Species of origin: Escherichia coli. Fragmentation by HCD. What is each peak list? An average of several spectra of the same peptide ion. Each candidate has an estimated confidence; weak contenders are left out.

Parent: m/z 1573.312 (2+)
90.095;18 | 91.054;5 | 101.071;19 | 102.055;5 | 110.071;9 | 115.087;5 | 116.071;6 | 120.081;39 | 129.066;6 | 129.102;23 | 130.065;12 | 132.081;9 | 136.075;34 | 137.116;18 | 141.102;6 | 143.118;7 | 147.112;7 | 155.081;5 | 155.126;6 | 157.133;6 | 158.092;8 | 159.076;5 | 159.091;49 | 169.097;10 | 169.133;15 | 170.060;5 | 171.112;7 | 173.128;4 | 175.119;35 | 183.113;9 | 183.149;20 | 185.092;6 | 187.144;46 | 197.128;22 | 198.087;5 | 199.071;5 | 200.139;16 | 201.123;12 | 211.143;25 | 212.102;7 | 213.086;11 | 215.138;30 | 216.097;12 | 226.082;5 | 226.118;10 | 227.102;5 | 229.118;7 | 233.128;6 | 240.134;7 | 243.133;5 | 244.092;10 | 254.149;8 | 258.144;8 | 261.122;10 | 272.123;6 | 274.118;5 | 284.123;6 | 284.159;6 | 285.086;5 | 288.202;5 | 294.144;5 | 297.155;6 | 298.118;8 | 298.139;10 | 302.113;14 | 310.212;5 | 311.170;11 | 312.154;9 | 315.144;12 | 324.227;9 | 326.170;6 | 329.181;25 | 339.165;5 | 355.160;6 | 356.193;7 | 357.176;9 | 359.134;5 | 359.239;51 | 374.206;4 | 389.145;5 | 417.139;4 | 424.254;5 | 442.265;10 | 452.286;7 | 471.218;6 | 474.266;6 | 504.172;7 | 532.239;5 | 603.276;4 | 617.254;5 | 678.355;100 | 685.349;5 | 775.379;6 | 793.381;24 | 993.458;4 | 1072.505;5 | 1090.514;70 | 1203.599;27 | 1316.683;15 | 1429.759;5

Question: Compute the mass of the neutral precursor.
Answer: (m/z − 1.00728) × 2 = 3144.609 Da.

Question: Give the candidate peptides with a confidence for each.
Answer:
#1 TLNLQDYGIAAGNSANLIILPAEN[+0.9840]GFDALR	secure, 99%

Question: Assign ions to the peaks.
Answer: y1 at 175.119 | y2 at 288.202 | y3 at 359.239 | y4 at 474.266 | y6 at 678.355 | y7 at 793.381 | y9 at 993.458 | y10 at 1090.514 | y11 at 1203.599 | y12 at 1316.683 | y13 at 1429.759 | b2 at 215.138 | b3 at 329.181 | b4 at 442.265 | b6 at 685.349 | y1-NH3 at 158.092 | b2-H2O at 197.128 | b3-H2O at 311.170 | b3-NH3 at 312.154 | b4-H2O at 424.254 | a2 at 187.144 | internal AG at 129.066 | internal PA-CO at 141.102 | internal GI-CO at 143.118 | internal SA at 159.076 | internal PA at 169.097 | internal GI at 171.112 | internal LP-CO at 183.149 | internal LP at 211.143 | internal QD-CO at 216.097 | internal QD at 244.092 | internal PAE at 298.139 | internal ILP at 324.227 | internal NLQ at 356.193 | internal LQD at 357.176 | internal NLQD at 471.218 | internal PAEN[+0.9840]GF at 617.254 | imm Q at 101.071 | imm E at 102.055 | imm F at 120.081 | imm Y at 136.075

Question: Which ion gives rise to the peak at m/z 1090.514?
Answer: m/z 1090.514 is due to y10, that is, the last 10 residues (PAENGFDALR), charge 1+.

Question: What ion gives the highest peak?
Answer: The identity of the m/z 678.355 peak is y6: the last 6 residues (GFDALR), charge 1+.

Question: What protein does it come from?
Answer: Cytosine deaminase (codA, P25524), residues 361 to 390.